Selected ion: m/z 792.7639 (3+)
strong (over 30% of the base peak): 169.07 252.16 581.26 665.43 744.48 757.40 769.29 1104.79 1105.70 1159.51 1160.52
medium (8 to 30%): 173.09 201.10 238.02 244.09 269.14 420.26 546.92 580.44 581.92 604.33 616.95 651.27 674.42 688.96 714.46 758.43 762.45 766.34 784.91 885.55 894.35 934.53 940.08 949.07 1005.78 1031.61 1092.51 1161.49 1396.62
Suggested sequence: APPTLQAETATK[Label:13C(6)15N(2)]PQATSAPSPAPK[Label:13C(6)15N(2)], high, 99%
Theoretical neutral mass: 2375.2667 Da; Error: +1.3 ppm; Explained intensity: 54%; Bond coverage: 13 of 23; Residues whose order the peaks leave open: P3-T4, Q6-E8, T9-A10, T11-K12, P13-Q14, S17-A18, P19-S20, P21-A22, P23-K24
Annotation: 169.07 = b2; 252.16 = y2; 420.26 = y4; 580.44 = y12^2; 604.33 = y6; 651.27 = a7; 757.40 = b15^2; 762.45 = y8; 769.29 = y23^3; 784.91 = y16^2; 934.53 = y10; 940.08 = y19-H2O^2; 949.07 = y19^2; 1005.78 = y20^2; 1104.79 = y22^2; 1159.51 = y12; 1160.52 = y12 M+1; 1396.62 = y14

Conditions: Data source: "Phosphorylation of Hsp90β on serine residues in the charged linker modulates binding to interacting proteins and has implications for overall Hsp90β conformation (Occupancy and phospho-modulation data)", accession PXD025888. Taxon: Homo sapiens. Source instrument: Orbitrap Fusion. Fragment tolerance: 0.5 m/z.